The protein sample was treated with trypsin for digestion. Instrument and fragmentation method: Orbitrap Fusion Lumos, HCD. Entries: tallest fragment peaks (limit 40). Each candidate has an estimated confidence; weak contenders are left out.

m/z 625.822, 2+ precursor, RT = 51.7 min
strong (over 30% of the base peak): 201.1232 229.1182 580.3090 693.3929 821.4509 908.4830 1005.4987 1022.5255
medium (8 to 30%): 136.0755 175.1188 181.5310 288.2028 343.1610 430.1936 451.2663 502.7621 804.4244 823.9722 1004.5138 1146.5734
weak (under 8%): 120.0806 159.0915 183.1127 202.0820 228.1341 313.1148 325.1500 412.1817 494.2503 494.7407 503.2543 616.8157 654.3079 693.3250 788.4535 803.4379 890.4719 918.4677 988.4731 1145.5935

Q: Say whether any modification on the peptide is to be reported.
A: None.

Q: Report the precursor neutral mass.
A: It comes to 1249.629 Da, via (m/z − 1.00728) × 2.

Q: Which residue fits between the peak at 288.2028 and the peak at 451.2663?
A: The residue matching the gap of 163.0635 is tyrosine (Y), residue mass 163.0633.

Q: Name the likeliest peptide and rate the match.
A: DLNSQLEYLR (very high, 99%)

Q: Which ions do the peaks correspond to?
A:
m/z 175.1188: y1+
m/z 288.2028: y2+
m/z 451.2663: y3+
m/z 580.3090: y4+
m/z 693.3929: y5+
m/z 821.4509: y6+
m/z 908.4830: y7+
m/z 1022.5255: y8+
m/z 229.1182: b2+
m/z 343.1610: b3+
m/z 430.1936: b4+
m/z 803.4379: y6-H2O+
m/z 804.4244: y6-NH3+
m/z 890.4719: y7-H2O+
m/z 1004.5138: y8-H2O+
m/z 1005.4987: y8-NH3+
m/z 502.7621: y8-H2O++
m/z 503.2543: y8-NH3++
m/z 325.1500: b3-H2O+
m/z 412.1817: b4-H2O+
m/z 654.3079: b6-NH3+
m/z 201.1232: a2+
m/z 616.8157: parent-H2O++
m/z 202.0820: int NS
m/z 228.1341: int LN
m/z 136.0755: Y immonium